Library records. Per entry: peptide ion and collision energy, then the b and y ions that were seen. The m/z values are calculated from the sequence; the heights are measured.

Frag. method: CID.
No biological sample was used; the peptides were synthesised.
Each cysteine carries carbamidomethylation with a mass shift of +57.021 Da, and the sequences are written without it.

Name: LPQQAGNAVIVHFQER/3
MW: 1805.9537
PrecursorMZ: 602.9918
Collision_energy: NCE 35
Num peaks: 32
175.119 3 y1
211.144 8 b2
304.162 4 y2
339.203 4 b3
358.677 27 y5²⁺
408.212 26 y6²⁺
432.220 16 y3
464.754 27 y7²⁺
467.261 12 b4
514.288 18 y8²⁺
538.298 13 b5
549.806 17 y9²⁺
579.289 52 y4
606.828 3 y10²⁺
614.844 11 b12²⁺
635.339 83 y11²⁺
670.857 100 y12²⁺
688.378 10 b13²⁺
709.363 7 b7
716.347 91 y5
734.886 66 y13²⁺
752.407 5 b14²⁺
780.400 25 b8
798.916 76 y14²⁺
815.416 52 y6
847.442 19 y15²⁺
879.468 33 b9
928.500 37 y7
992.552 21 b10
1027.568 3 y8
1091.621 10 b11
1340.707 1 y12

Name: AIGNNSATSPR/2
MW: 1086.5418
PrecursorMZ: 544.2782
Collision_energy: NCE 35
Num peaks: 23
175.119 2 y1
185.128 14 b2
242.150 4 b3
266.148 1 y5²⁺
272.172 28 y2
356.193 6 b4
359.204 45 y3
366.685 1 y7²⁺
423.707 4 y8²⁺
452.218 56 y9²⁺
460.251 47 y4
470.236 9 b5
508.760 13 y10²⁺
531.289 26 y5
557.268 2 b6
618.321 31 y6
628.305 7 b7
729.353 7 b8
732.363 20 y7
816.385 6 b9
846.406 10 y8
903.428 100 y9
913.437 1 b10

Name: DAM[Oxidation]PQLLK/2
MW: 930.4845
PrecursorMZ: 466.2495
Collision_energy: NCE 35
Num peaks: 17
147.113 4 y1
187.071 4 b2
251.173 1 y4²⁺
260.197 6 y2
299.700 1 y5²⁺
334.107 19 b3
373.217 39 y6²⁺
373.281 39 y3
408.736 5 y7²⁺
431.159 1 b4
501.340 1 y4
559.218 2 b5
598.392 100 y5
672.302 9 b6
745.428 16 y6
785.386 11 b7
816.465 1 y7

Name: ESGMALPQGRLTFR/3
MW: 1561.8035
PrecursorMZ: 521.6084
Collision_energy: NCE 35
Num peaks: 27
175.119 1 y1
212.121 1 y3²⁺
217.082 1 b2
274.103 1 b3
322.187 1 y2
346.714 1 y5²⁺
375.224 2 y6²⁺
405.144 1 b4
423.235 1 y3
439.254 1 y7²⁺
476.181 1 b5
487.780 100 y8²⁺
536.319 1 y4
544.322 24 y9²⁺
579.841 25 y10²⁺
589.265 1 b6
621.319 1 b12²⁺
645.361 1 y11²⁺
673.872 8 y12²⁺
686.318 1 b7
692.420 1 y5
694.853 1 b13²⁺
717.388 1 y13²⁺
749.442 1 y6
814.376 1 b8
871.398 1 b9
877.500 1 y7

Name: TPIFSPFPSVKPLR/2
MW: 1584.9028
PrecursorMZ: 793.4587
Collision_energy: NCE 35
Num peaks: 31
288.203 1 y2
312.192 8 b3
385.256 11 y3
398.756 4 y7²⁺
459.260 9 b4
472.290 1 y8²⁺
513.351 10 y4
520.816 7 y9²⁺
546.292 14 b5
564.332 16 y10²⁺
601.334 1 b11²⁺
612.419 2 y5
637.866 25 y11²⁺
643.345 1 b6
694.408 21 y12²⁺
699.451 4 y6
706.403 1 b13²⁺
742.935 20 y13²⁺
796.504 4 y7
887.466 1 b8
943.572 6 y8
974.498 1 b9
1040.625 100 y9
1073.567 6 b10
1127.657 47 y10
1201.662 6 b11
1274.726 23 y11
1298.714 1 b12
1387.810 4 y12
1411.798 3 b13
1484.862 1 y13

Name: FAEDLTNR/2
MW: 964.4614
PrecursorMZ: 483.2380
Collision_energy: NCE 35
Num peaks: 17
175.119 1 y1
219.113 40 b2
252.150 1 y4²⁺
289.162 10 y2
309.664 1 y5²⁺
348.155 12 b3
374.185 3 y6²⁺
390.210 39 y3
409.704 2 y7²⁺
463.182 11 b4
503.294 19 y4
576.266 13 b5
618.321 43 y5
677.314 3 b6
747.363 100 y6
791.357 1 b7
818.400 12 y7

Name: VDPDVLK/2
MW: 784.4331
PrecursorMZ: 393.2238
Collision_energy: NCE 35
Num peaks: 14
147.113 1 y1
215.103 43 b2
237.650 1 y4²⁺
260.197 1 y2
286.176 18 y5²⁺
312.155 1 b3
343.690 1 y6²⁺
359.265 1 y3
427.182 1 b4
474.292 1 y4
526.251 1 b5
571.345 100 y5
639.335 1 b6
686.372 5 y6

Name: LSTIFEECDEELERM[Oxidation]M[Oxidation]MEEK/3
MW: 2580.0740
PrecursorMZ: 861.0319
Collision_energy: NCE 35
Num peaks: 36
268.623 1 y4²⁺
276.155 1 y2
302.171 1 b3
342.141 1 y5²⁺
405.198 1 y3
415.255 2 b4
536.238 1 y4
558.230 2 y8²⁺
562.324 2 b5
679.293 1 y10²⁺
683.274 2 y5
691.366 1 b6
743.815 3 y11²⁺
801.328 3 y12²⁺
820.409 3 b7
830.309 3 y6
876.393 1 b14²⁺
881.344 10 y13²⁺
945.865 15 y14²⁺
949.911 1 b15²⁺
986.410 1 y7
1010.386 31 y15²⁺
1023.429 1 b16²⁺
1083.920 100 y16²⁺
1095.466 1 b9
1115.453 1 y8
1140.462 19 y17²⁺
1153.470 1 b18²⁺
1190.986 20 y18²⁺
1224.509 1 b10
1228.537 1 y9
1234.502 4 y19²⁺
1353.552 1 b11
1357.580 1 y10
1466.635 1 b12
1486.622 1 y11

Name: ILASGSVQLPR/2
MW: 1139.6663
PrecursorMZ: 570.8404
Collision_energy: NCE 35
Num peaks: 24
175.119 2 y1
227.175 32 b2
272.172 34 y2
298.213 12 b3
350.211 1 y6²⁺
378.722 1 y7²⁺
385.245 32 b4
385.256 32 y3
422.238 2 y8²⁺
442.266 6 b5
457.756 34 y9²⁺
513.314 30 y4
514.298 16 y10²⁺
529.298 4 b6
612.383 15 y5
628.366 9 b7
699.415 18 y6
756.425 50 b8
756.436 50 y7
843.468 48 y8
869.509 26 b9
914.505 100 y9
966.562 1 b10
1027.589 2 y10

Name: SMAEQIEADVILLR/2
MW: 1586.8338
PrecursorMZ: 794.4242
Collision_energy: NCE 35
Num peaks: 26
288.203 12 y2
290.117 2 b3
401.287 36 y3
419.159 9 b4
514.371 37 y4
547.218 11 b5
585.348 4 y10²⁺
613.440 18 y5
649.869 4 y11²⁺
660.302 33 b6
685.388 10 y12²⁺
728.466 30 y6
750.908 3 y13²⁺
789.345 1 b7
799.504 6 y7
860.382 9 b8
928.546 100 y8
975.409 6 b9
1041.630 49 y9
1074.477 19 b10
1169.689 31 y10
1187.561 27 b11
1298.731 6 y11
1300.645 16 b12
1369.769 5 y12
1413.729 20 b13

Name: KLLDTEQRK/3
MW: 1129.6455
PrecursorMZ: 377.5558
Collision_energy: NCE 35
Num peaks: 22
147.113 9 y1
152.111 1 y2²⁺
178.139 1 b3²⁺
216.140 14 y3²⁺
242.186 1 b2
280.661 3 y4²⁺
286.176 2 b5²⁺
303.214 3 y2
331.185 95 y5²⁺
355.270 4 b3
388.698 7 y6²⁺
431.272 8 y3
445.241 44 y7²⁺
470.297 16 b4
492.777 6 b8²⁺
501.783 100 y8²⁺
560.315 2 y4
571.345 2 b5
661.363 1 y5
700.388 2 b6
776.390 1 y6
828.446 1 b7

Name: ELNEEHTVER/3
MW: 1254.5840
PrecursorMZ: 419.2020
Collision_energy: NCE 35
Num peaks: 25
152.584 1 y2²⁺
175.119 1 y1
202.119 1 y3²⁺
243.134 2 b2
252.642 1 y4²⁺
304.162 21 y2
321.172 20 y5²⁺
357.177 1 b3
376.664 23 b6²⁺
385.693 94 y6²⁺
403.230 4 y3
427.188 1 b7²⁺
450.215 100 y7²⁺
476.722 1 b8²⁺
486.219 1 b4
504.278 3 y4
507.236 44 y8²⁺
541.243 1 b9²⁺
563.778 2 y9²⁺
615.262 1 b5
641.337 1 y5
752.321 1 b6
770.379 1 y6
853.369 1 b7
899.422 1 y7

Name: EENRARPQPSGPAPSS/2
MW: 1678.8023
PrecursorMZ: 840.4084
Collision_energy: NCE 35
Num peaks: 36
259.092 1 b2
290.135 8 y3
361.172 1 y4
373.135 1 b3
458.225 2 y5
491.247 1 b8²⁺
515.246 3 y6
529.237 4 b4
576.294 1 y12²⁺
583.289 3 b10²⁺
600.274 2 b5
602.278 1 y7
611.800 5 b11²⁺
654.344 4 y13²⁺
660.326 1 b12²⁺
695.845 13 b13²⁺
699.331 20 y8
711.366 100 y14²⁺
744.371 3 b14²⁺
756.375 10 b6
775.887 31 y15²⁺
787.887 12 b15²⁺
827.389 1 y9
853.427 1 b7
924.442 13 y10
981.486 4 b8
1078.539 1 b9
1080.543 6 y11
1151.580 10 y12
1165.571 1 b10
1222.592 1 b11
1307.682 1 y13
1319.645 1 b12
1390.682 1 b13
1421.724 1 y14
1487.735 1 b14

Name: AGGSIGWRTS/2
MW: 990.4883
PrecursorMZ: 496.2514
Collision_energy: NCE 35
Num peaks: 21
186.087 1 b3
207.098 4 y2
273.119 5 b4
303.653 1 y5²⁺
360.195 2 y6²⁺
363.199 20 y3
386.203 19 b5
393.206 1 b8²⁺
403.711 1 y7²⁺
432.222 6 y8²⁺
443.730 16 b9²⁺
460.733 3 y9²⁺
549.278 22 y4
606.299 100 y5
629.304 6 b7
719.383 16 y6
785.405 12 b8
806.416 2 y7
863.437 2 y8
886.453 1 b9
920.458 1 y9